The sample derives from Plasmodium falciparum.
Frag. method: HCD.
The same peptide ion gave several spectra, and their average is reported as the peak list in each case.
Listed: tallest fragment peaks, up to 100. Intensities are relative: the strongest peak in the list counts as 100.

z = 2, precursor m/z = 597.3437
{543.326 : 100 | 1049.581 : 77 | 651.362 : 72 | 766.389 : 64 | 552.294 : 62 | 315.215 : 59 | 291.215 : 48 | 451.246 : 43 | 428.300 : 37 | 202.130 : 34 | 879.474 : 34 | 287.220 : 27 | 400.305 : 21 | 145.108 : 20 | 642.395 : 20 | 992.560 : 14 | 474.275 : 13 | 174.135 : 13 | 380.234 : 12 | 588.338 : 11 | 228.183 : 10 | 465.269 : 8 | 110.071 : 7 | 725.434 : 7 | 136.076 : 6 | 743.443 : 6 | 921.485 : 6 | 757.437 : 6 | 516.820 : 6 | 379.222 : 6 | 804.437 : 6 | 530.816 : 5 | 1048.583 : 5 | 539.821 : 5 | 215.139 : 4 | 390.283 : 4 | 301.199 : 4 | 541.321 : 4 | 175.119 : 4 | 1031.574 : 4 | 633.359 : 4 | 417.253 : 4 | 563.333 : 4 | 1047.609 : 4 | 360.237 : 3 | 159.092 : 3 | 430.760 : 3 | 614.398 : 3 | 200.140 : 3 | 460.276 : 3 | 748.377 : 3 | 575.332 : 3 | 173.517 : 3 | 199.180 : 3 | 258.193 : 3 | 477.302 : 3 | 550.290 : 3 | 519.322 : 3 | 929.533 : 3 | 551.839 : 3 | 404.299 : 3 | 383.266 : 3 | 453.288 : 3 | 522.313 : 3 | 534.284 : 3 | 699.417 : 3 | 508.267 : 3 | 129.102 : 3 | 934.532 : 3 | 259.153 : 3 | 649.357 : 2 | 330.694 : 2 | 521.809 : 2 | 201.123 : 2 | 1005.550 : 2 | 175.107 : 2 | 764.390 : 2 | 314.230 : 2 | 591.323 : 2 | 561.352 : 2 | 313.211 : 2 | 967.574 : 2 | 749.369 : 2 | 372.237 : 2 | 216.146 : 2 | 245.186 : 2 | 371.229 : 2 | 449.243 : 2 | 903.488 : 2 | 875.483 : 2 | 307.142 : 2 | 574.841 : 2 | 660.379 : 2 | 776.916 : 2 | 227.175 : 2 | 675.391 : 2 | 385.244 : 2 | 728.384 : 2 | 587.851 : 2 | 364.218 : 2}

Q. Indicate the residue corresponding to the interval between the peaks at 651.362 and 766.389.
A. The gap amounts to 115.027; the matching residue is aspartate (D) at residue mass 115.027.

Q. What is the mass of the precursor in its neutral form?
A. 1192.673 Da, i.e. (m/z − 1.00728) × 2.

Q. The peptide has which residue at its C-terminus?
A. Lysine (K)

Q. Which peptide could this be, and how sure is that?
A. [+144.1021]-GLLDVTC[+57.0215]K[+144.1021]
Confidence: 0.99

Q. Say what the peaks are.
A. 291.215: y1 +K[+144.1021]; 451.246: y2 +C[+57.0215]; 552.294: y3 +T; 651.362: y4 +V; 766.389: y5 +D; 879.474: y6 +L; 992.560: y7 +L; 202.130: b1 +[+144.1021]-G; 315.215: b2 +L; 428.300: b3 +L; 543.326: b4 +D; 642.395: b5 +V; 743.443: b6 +T; 534.284: y3-H2O; 633.359: y4-H2O; 748.377: y5-H2O; 749.369: y5-NH3; 725.434: b6-H2O; 174.135: a1; 287.220: a2; 400.305: a3; 614.398: a5; 588.338: parent-H2O(2+); 199.180: LL-CO internal; 201.123: VT internal; 227.175: LL internal; 145.108: intact tag

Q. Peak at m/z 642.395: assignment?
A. That's b5 at m/z 642.395, in other words the first 5 residues (GLLDV), charge 1+.